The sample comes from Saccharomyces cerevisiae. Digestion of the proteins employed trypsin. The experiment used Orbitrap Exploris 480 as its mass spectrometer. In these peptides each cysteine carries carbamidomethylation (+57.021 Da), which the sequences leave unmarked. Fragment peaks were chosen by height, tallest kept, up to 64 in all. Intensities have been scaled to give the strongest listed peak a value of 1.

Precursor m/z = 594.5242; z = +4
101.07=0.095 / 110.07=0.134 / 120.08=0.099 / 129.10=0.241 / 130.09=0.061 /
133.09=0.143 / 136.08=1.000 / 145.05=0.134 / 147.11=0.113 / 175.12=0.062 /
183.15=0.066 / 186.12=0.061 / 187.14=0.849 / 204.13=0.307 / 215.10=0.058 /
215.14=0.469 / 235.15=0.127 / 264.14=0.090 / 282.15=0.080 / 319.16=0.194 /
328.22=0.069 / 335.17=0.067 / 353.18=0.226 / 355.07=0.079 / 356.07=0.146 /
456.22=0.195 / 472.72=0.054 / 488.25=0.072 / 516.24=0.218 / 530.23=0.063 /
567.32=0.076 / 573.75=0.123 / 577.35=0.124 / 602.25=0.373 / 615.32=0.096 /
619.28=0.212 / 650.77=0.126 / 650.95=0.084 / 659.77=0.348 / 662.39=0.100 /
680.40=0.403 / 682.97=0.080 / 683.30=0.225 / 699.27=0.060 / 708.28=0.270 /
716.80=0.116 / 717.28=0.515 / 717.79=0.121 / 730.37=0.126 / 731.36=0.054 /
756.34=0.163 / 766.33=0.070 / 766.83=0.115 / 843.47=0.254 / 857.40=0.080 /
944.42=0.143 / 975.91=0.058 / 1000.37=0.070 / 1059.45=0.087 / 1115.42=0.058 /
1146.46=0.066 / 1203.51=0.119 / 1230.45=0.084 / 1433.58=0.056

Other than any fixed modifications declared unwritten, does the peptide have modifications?
Affirmative: deamidation on N11.

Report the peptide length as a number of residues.
Residues: 22.

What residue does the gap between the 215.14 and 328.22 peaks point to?
The spacing of 113.08 matches leucine or isoleucine (L/I), whose residue mass is 113.08.

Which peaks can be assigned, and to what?
110.07 imm. H, 129.10 y(1)-H2O, 130.09 y(1)-NH3, 136.08 imm. Y, 147.11 y(1), 186.12 y(2)-H2O, 187.14 a(2), 204.13 y(2), 215.10 int VD, 215.14 b(2), 264.14 int PPS-H2O, 282.15 int PPS, 319.16 y(3), 328.22 b(3), 353.18 int PPSA, 456.22 y(4), 472.72 y(8)(2+), 516.24 int PPSAY, 530.23 y(9)(2+), 573.75 y(10)(2+), 602.25 y(11)(2+), 615.32 int PPSAYV, 619.28 y(5), 650.77 y(12)-H2O(2+), 650.95 y(18)(3+), 659.77 y(12)(2+), 662.39 b(7)-H2O, 680.40 b(7), 683.30 y(19)(3+), 708.28 y(13)-H2O(2+), 717.28 y(13)(2+), 756.34 y(6), 766.83 y(14)(2+), 843.47 b(8), 857.40 y(7), 944.42 y(8), 975.91 y(18)(2+), 1059.45 y(9), 1146.46 y(10), 1203.51 y(11), 1433.58 y(13)

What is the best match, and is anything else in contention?
TIIPPSAYVDN[Deamidated]GSDSTHYHDGK
Conf.: 0.99

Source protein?
Altered inheritance rate of mitochondria protein 25 (AIM25, P47140), residues 165 to 186.

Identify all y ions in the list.
y1, y2, y3, y4, y5, y6, y7, y8, y9, y10, y11, y12, y13, y14, y18 and y19.